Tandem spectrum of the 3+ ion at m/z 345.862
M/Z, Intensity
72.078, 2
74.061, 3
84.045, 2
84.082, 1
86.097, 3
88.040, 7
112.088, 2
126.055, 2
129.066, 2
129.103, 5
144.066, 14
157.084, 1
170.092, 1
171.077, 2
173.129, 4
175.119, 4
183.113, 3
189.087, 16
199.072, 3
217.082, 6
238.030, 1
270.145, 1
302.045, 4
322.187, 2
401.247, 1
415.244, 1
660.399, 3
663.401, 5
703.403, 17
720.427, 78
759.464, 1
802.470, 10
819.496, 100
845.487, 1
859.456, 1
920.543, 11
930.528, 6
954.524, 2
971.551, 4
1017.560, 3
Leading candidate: DTVGGKRFR
Certainty: high, 99%
Not ruled out: none
Mods: none; Bond coverage: 6 of 8; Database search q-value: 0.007; Protein: LON peptidase N-terminal domain and RING finger protein 1 (LONRF1, Q17RB8); Species: Homo sapiens; Observed mass: 1034.564 Da; Stretches of unproven order: G5-R7
What each peak is:
- 175.119: y1
- 322.187: y2
- 663.401: y5
- 720.427: y6
- 819.496: y7
- 920.543: y8
- 217.082: b2
- 703.403: y6-NH3
- 802.470: y7-NH3
- 199.072: b2-H2O
- 88.040: a1
- 189.087: a2
- 74.061: T immonium
- 84.082: K-NH3 immonium
- 112.088: R-NH3 immonium

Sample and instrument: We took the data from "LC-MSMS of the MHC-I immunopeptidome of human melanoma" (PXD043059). Taxon: Homo sapiens. Conditions of this sample: extract: MHC class I immunoprecipitated peptides. Digestion: none; peptides measured without protease treatment. The instrument used was orbitrap.